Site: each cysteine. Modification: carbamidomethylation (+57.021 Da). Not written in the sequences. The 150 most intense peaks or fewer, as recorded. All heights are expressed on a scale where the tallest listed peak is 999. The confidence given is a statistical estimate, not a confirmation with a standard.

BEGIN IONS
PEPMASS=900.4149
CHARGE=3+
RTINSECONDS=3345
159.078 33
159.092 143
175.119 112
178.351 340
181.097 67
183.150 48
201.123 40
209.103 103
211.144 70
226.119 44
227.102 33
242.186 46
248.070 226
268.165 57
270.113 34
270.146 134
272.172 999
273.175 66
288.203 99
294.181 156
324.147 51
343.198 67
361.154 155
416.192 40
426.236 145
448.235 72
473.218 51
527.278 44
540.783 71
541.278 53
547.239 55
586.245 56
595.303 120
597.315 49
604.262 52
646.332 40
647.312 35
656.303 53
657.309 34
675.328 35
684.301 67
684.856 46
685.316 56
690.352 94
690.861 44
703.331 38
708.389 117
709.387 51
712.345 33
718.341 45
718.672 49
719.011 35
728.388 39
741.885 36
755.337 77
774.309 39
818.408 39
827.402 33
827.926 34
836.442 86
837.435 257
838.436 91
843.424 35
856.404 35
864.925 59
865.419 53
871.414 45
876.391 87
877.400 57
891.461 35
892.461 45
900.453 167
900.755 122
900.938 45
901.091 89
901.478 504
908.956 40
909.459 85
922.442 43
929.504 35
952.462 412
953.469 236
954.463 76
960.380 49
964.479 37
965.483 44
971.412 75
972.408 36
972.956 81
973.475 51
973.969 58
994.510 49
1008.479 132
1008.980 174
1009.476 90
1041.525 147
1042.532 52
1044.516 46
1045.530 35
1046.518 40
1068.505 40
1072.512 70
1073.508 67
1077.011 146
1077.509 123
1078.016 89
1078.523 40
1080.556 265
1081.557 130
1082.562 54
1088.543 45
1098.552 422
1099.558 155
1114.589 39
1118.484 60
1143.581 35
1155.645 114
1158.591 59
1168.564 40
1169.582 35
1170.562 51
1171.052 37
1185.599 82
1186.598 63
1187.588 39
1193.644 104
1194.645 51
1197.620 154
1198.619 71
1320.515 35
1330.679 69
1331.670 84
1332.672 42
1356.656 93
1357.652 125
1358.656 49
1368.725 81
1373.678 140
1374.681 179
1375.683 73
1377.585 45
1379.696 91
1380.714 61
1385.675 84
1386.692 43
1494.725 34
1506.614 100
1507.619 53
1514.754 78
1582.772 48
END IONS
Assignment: SCLWHATDFSDGELKDELFCIR
Probability correct: 0.99
Modifications: only the fixed ones
Elemental formula: C118H175N31O38S2
Precursor error: +2.7 ppm
Observed mass: 2698.223 Da
Annotated peaks: 159.092 imm. W, 175.119 y1, 248.070 b2, 288.203 y2, 361.154 b3, 448.235 y3, 540.783 y8 2+, 547.239 b4, 595.303 y4, 597.315 y9 2+, 656.303 a5, 657.309 a5 M+1, 684.301 b5, 690.352 y11 2+, 708.389 y5, 709.387 y5 M+1, 755.337 b6, 837.435 y6, 838.436 y6 M+1, 856.404 y14-NH3 2+, 864.925 y14 2+, 865.419 y14 2+ M+1, 922.442 y15 2+, 952.462 y7, 953.469 y7 M+1, 971.412 b8, 972.408 b8 M+1, 972.956 y16 2+, 1008.479 y17 2+, 1008.980 y17 2+ M+1, 1009.476 y17 2+ M+2, 1068.505 y18-NH3 2+, 1077.011 y18 2+, 1077.509 y18 2+ M+1, 1078.016 y18 2+ M+2, 1078.523 y18 2+ M+3, 1080.556 y8, 1081.557 y8 M+1, 1082.562 y8 M+2, 1118.484 b9, 1193.644 y9, 1194.645 y9 M+1, 1320.515 b11, 1377.585 b12, 1379.696 y11, 1494.725 y12, 1506.614 b13, 1507.619 b13 M+1

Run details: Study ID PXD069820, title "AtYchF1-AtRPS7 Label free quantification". The specimen is from Arabidopsis thaliana. Cleavage enzyme: trypsin. Instrument = Orbitrap Fusion Lumos; fragmentation = HCD.